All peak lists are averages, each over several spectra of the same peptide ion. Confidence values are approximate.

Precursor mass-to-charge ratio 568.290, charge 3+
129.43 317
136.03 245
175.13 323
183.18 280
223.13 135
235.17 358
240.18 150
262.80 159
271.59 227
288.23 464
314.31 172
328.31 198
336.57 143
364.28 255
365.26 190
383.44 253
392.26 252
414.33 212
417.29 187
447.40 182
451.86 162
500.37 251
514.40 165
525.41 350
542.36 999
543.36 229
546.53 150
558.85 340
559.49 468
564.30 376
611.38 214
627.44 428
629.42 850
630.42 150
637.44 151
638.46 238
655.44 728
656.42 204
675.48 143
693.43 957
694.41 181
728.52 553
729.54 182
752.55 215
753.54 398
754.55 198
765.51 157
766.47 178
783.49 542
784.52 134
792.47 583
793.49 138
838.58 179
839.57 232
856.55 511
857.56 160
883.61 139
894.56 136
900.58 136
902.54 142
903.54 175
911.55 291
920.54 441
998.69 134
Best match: QREQLQQVEM(ox)ELR
Confidence: almost certain
Modified residues: oxidation on M10
Elemental formula: C69H119N23O25S
Theoretical neutral mass: 1701.8468 Da
Share of listed intensity explained: 45%
Order not fixed by the main ion series: Q1-E3
Peak annotations: y1 = 175.13, y2 = 288.23, y3 = 417.29, y4 = 564.30, y5 = 693.43, y6 = 792.47, y7 = 920.54, b3 = 414.33, b4 = 542.36, b5 = 655.44, b5²⁺ = 328.31, b6 = 783.49, b6²⁺ = 392.26, b7 = 911.55, y7-H2O = 902.54, y7-NH3 = 903.54, b5-H2O = 637.44, b6-H2O²⁺ = 383.44, b7-H2O²⁺ = 447.40, b4 13C = 543.36, b5 13C = 656.42, y5 13C = 694.41, b6 13C = 784.52, y6 13C = 793.49

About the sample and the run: The biological material was derived from Zea mays. Fragmentation by HCD. Fragments were measured at unit resolution, so match them within 0.5 m/z.